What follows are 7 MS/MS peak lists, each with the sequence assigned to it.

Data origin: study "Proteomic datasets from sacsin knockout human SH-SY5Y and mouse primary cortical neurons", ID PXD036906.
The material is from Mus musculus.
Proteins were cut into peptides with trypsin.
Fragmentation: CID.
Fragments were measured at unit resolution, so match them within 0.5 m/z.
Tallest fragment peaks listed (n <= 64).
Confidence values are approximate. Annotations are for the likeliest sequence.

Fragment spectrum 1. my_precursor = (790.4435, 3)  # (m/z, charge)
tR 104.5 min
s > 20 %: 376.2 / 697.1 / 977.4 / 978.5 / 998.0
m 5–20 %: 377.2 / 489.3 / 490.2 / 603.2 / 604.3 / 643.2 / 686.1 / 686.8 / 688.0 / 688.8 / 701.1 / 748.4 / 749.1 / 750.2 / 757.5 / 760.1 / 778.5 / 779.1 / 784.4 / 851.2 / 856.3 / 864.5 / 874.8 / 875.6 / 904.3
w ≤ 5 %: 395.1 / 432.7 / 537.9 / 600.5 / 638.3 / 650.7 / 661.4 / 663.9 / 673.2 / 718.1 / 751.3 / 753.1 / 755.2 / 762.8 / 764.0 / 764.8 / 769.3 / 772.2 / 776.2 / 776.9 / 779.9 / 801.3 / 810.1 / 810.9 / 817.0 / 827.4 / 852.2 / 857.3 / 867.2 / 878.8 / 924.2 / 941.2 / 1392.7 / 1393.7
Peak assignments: 376.2 -> y1, 489.3 -> y2, 603.2 -> y3, 750.2 -> y4, 851.2 -> y5, 1392.7 -> y10, 697.1 -> y10^2, 701.1 -> b5, 864.5 -> b6, 977.4 -> b7, 650.7 -> b10^2, 686.8 -> b11^2, 760.1 -> b12^2, 998.0 -> b16^2, 688.0 -> y10-18^2, 874.8 -> b14-18^2, 377.2 -> y1 13C, 604.3 -> y3 13C, 751.3 -> y4 13C, 852.2 -> y5 13C, 978.5 -> b7 13C, 1393.7 -> y10 13C
Candidates, best first:
- (tmt)-LGDSVYLPPEAFTFNIK(tmt) | confident, 99%
Taxon: Mus musculus
Observed mass: 2368.309 Da

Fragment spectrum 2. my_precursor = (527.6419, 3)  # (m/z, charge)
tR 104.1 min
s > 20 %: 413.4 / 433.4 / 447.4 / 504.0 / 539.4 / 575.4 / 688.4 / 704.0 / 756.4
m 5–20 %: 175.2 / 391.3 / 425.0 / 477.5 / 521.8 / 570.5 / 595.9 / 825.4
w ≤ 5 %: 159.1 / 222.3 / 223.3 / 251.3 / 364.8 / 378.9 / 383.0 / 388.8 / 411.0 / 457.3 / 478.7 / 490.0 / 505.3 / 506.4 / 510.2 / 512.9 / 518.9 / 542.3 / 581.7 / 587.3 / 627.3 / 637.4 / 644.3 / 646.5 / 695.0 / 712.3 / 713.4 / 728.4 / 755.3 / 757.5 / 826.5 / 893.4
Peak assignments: 175.2 -> y1, 391.3 -> y3, 575.4 -> y5, 688.4 -> y6, 825.4 -> y7, 413.4 -> y7^2, 506.4 -> y8^2, 457.3 -> b2, 570.5 -> b3, 756.4 -> b4, 893.4 -> b5, 447.4 -> b5^2, 504.0 -> b6^2, 539.4 -> b7^2, 595.9 -> b8^2, 704.0 -> b10^2, 695.0 -> b10-18^2, 521.8 -> prec-18^3, 159.1 -> Imm-W, 757.5 -> b4 13C, 826.5 -> y7 13C
Candidates, best first:
- (tmt)-INLWHLAITDR | confident, 99%
Taxon: Mus musculus
Observed mass: 1579.904 Da

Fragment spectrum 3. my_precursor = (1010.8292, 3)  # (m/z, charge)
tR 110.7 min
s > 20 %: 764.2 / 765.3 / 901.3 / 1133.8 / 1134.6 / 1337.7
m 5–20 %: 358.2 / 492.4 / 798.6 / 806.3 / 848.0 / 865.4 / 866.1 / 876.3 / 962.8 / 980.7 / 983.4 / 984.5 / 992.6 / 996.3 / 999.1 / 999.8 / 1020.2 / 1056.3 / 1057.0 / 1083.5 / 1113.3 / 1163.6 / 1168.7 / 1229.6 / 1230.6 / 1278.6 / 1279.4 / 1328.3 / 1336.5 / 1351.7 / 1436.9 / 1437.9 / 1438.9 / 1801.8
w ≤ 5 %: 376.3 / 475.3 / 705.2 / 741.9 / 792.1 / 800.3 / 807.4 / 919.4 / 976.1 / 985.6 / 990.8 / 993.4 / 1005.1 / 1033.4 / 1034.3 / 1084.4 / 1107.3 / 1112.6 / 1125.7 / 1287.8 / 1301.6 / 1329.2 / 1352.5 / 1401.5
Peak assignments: 764.2 -> y6, 992.6 -> y8, 1107.3 -> y9, 1336.5 -> y12, 919.4 -> y17^2, 976.1 -> y18^2, 358.2 -> b1, 983.4 -> b6, 492.4 -> b6^2, 798.6 -> b12^2, 848.0 -> b13^2, 962.8 -> b16^2, 1020.2 -> b17^2, 1133.8 -> b19^2, 765.3 -> y6 13C, 993.4 -> y8 13C
Candidates, best first:
- (tmt)-QPAWRDPLSPFAVGGDDLDPFGC(cam)QR | probable, 90%
Taxon: Mus musculus
Observed mass: 3029.466 Da

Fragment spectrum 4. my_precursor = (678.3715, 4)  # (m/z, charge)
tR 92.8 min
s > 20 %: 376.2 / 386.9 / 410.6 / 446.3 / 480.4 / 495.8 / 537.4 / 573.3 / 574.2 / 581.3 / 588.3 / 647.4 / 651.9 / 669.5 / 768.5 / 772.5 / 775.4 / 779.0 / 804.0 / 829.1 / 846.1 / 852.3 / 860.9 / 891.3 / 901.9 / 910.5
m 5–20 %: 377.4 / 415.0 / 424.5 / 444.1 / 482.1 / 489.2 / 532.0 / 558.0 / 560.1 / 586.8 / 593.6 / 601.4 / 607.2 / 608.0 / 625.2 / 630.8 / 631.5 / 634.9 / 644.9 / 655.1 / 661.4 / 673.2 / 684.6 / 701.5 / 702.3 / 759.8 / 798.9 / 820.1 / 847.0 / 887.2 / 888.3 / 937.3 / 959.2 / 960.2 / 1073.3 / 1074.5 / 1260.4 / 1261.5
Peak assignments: 376.2 -> y1, 647.4 -> y3, 588.3 -> y9^2, 644.9 -> y10^2, 775.4 -> y12^2, 804.0 -> y13^2, 860.9 -> y14^2, 910.5 -> y15^2, 489.2 -> b3, 560.1 -> b4, 673.2 -> b5, 891.3 -> b7, 446.3 -> b7^2, 495.8 -> b8^2, 655.1 -> b11^2, 768.5 -> b13^2, 377.4 -> y1 13C
Candidates, best first:
- (tmt)-GDSALFAVNGFNILVDGGSDRK(tmt) | confident, 99%
Taxon: Mus musculus
Observed mass: 2709.457 Da

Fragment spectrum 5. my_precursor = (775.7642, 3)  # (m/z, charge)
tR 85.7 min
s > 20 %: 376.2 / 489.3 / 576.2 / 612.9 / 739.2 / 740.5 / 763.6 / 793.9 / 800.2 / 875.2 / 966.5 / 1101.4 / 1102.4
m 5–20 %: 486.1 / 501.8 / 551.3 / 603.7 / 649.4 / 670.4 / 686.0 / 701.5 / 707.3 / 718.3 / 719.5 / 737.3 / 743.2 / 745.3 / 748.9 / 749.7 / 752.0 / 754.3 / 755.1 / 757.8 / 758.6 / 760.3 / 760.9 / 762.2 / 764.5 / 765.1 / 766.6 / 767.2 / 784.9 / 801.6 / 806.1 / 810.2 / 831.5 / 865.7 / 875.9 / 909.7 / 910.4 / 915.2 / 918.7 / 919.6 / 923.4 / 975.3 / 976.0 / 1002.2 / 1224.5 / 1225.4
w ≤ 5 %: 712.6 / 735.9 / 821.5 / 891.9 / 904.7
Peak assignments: 376.2 -> y1, 489.3 -> y2, 576.2 -> y3, 739.2 -> y4, 810.2 -> y5, 923.4 -> y6, 1224.5 -> y9, 612.9 -> y9^2, 1101.4 -> b8, 551.3 -> b8^2, 758.6 -> b12^2, 793.9 -> b13^2, 875.2 -> b14^2, 918.7 -> b15^2, 975.3 -> b16^2, 603.7 -> y9-18^2, 784.9 -> b13-18^2, 966.5 -> b16-18^2, 1102.4 -> b8 13C, 1225.4 -> y9 13C
Candidates, best first:
- (tmt)-TILESNDVPGM(ox)LAYSLK(tmt) | confident, 99%
Taxon: Mus musculus
Observed mass: 2324.271 Da

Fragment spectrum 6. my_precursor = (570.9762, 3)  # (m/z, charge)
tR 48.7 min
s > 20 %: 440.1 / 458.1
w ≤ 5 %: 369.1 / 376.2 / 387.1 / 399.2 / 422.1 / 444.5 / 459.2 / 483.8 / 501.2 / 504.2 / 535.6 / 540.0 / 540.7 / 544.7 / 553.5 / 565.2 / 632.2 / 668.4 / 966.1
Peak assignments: 376.2 -> y1, 504.2 -> y2, 632.2 -> y3, 483.8 -> b6^2, 540.7 -> b7^2
Candidates, best first:
- (tmt)-SPEEMYIQQK(tmt) | probable, 90%
Taxon: Mus musculus
Observed mass: 1709.907 Da

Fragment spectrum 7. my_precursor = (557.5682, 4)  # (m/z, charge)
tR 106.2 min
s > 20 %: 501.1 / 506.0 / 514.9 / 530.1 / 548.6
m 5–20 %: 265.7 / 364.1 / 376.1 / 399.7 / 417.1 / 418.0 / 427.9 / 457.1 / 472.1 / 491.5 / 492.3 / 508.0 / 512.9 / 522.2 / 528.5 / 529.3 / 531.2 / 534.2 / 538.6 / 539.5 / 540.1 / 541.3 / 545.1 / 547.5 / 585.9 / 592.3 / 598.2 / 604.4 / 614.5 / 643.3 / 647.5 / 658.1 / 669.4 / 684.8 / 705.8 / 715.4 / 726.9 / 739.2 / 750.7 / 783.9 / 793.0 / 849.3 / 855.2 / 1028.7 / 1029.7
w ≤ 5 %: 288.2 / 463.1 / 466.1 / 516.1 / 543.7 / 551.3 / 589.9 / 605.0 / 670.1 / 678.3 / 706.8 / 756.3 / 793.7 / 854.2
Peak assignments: 288.2 -> y2, 417.1 -> y3, 530.1 -> y4, 265.7 -> y4^2, 643.3 -> y5, 715.4 -> y14^2, 750.7 -> y15^2, 501.1 -> b3, 592.3 -> b10^2, 678.3 -> b12^2, 793.0 -> b15^2, 849.3 -> b16^2, 669.4 -> b12-18^2, 783.9 -> b15-18^2, 614.5 -> b4 or y12^2, 418.0 -> y3 13C, 531.2 -> y4 13C
Candidates, best first:
- (tmt)-AAELIANSLATAGDGLIELR | confident, 99%
Observed mass: 2226.244 Da